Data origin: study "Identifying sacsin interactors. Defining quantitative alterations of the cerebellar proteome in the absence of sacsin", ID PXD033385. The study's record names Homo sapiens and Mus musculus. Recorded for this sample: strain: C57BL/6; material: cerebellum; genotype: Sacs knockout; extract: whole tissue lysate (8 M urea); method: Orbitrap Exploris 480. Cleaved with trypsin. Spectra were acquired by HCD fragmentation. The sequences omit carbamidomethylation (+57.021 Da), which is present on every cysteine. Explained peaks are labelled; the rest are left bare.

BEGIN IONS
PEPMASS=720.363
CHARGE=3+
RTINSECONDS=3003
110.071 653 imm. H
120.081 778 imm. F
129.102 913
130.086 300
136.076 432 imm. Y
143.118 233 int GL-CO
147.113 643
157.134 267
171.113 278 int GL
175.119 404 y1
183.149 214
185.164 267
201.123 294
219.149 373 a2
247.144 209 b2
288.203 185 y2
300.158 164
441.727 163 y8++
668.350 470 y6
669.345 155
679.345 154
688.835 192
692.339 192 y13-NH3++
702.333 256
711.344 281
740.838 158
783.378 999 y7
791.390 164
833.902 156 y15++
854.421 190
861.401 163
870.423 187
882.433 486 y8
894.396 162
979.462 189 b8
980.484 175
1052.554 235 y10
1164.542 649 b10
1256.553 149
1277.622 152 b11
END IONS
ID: VFFVHEGYQGLVDGGEHIR
How sure: high
Alternative assignments: none in contention
Formula: C99H143N27O28 | Calculated monoisotopic mass: 2158.0596 Da | Intensity explained: 57% | Bond coverage: 10 of 18 | Source protein: ATP-dependent 6-phosphofructokinase, muscle type (Pfkm, P47857) | Protein positions: 48-66 | Organism: Mus musculus